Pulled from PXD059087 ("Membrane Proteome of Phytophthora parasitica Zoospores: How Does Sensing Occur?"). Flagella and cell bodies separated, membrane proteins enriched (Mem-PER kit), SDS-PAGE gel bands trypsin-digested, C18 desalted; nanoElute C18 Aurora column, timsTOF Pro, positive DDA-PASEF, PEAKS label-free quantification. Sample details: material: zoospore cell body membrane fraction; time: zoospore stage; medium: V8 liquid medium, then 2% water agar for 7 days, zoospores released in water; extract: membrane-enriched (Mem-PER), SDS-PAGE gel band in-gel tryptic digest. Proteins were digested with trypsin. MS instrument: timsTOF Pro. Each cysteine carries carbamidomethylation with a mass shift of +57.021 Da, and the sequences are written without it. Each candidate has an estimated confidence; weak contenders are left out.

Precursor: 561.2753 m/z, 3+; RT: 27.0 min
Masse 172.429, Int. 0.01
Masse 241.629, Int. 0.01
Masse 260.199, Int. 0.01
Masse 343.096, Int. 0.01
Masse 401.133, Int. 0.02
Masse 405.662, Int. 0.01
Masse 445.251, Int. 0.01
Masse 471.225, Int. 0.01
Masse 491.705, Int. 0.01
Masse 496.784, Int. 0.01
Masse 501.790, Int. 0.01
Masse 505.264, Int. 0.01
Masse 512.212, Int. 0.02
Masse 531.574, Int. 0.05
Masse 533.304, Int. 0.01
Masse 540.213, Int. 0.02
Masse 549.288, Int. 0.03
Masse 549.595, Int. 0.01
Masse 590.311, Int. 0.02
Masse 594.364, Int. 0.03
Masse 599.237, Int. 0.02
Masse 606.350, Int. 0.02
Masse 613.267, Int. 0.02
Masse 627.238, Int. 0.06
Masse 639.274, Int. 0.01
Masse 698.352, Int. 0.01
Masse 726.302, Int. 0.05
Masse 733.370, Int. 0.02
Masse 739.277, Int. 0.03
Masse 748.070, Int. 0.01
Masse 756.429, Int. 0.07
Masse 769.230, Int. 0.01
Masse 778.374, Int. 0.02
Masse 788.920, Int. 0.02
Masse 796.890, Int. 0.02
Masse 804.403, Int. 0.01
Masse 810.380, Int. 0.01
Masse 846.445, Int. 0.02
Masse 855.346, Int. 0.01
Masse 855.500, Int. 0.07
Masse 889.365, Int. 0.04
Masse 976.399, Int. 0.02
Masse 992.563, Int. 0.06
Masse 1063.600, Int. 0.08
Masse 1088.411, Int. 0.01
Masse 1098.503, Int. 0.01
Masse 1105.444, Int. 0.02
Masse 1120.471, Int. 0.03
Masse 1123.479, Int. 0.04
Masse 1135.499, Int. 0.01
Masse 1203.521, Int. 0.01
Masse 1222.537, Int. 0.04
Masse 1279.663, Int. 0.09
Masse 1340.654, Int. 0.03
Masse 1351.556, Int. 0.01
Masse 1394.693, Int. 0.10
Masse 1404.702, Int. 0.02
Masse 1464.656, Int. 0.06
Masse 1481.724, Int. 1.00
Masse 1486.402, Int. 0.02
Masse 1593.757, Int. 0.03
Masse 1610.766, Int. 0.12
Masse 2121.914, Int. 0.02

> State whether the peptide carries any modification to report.
None.

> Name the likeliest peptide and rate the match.
AESDTDAHVYSFVLK
Estimated probability: 0.99

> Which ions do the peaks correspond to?
260.20 = y2+, 496.78 = y8++, 756.43 = y6+, 796.89 = y14-H2O++, 855.50 = y7+, 992.56 = y8+, 1063.60 = y9+, 1279.66 = y11+, 1394.69 = y12+, 1481.72 = y13+, 1593.76 = y14-NH3+, 1610.77 = y14+

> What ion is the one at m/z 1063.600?
m/z 1063.600 = y9+; the last 9 residues (AHVYSFVLK), charge 1+.

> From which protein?
Calreticulin (L914_03339, W2NYX4), residues 202 to 216 (shared; other genes: 3).

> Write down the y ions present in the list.
y2, y6, y7, y8, y9, y11, y12, y13 and y14.

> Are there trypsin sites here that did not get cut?
None present.